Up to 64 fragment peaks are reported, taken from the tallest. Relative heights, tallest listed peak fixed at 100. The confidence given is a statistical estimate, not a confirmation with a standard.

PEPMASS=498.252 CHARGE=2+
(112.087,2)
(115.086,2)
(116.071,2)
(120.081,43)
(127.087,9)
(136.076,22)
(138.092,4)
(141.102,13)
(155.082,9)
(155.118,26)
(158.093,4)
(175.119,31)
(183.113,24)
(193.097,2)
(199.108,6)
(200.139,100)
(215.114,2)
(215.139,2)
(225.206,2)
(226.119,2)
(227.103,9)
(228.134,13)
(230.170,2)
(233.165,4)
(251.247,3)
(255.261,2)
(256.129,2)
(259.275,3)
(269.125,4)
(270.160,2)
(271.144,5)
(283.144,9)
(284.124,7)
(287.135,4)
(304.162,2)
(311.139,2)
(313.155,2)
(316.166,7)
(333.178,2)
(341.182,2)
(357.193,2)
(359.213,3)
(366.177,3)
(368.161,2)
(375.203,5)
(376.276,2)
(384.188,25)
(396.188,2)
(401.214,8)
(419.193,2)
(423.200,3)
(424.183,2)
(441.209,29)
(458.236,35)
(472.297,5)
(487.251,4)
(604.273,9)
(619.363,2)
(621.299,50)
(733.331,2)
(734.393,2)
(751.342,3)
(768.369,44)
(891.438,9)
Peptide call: NLFYGPER (0.99)
Chemical formula: C46H66N12O13
Calculated monoisotopic mass: 994.4872 Da
Share of listed intensity explained: 75%
Backbone bonds with an ion: 6 of 7
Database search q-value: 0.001
Protein match: Transglutaminase 1 (MGAL_10B021275, A0A8B6FEN0)
Organism: Mytilus galloprovincialis
Order not shown by the fragments: N1-L2
Fragment annotation:
- imm(R-NH3), 112.087
- imm(F), 120.081
- int(GP-CO), 127.087
- imm(Y), 136.076
- int(GP), 155.082
- y1-NH3, 158.093
- y1, 175.119
- int(PE-CO), 199.108
- a2, 200.139
- int(PE), 227.103
- b2, 228.134
- int(FY-CO), 283.144
- int(GPE), 284.124
- y2-NH3, 287.135
- y2, 304.162
- int(FY), 311.139
- b3-H2O, 357.193
- int(FYG), 368.161
- b3, 375.203
- y3-NH3, 384.188
- y3, 401.214
- y4-NH3, 441.209
- y4, 458.236
- y5-NH3, 604.273
- y5, 621.299
- y6-NH3, 751.342
- y6, 768.369

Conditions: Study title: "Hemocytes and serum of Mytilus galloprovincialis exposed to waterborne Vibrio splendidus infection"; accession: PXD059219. The biological material was derived from Mytilus galloprovincialis. Sample details: run type: fraction series; material: hemocytes; tmt mix: 5 control and 5 Vibrio splendidus infected pools; fraction: high pH fraction 2. Enzymatic digestion was performed using trypsin. Instrument | LTQ Orbitrap Elite.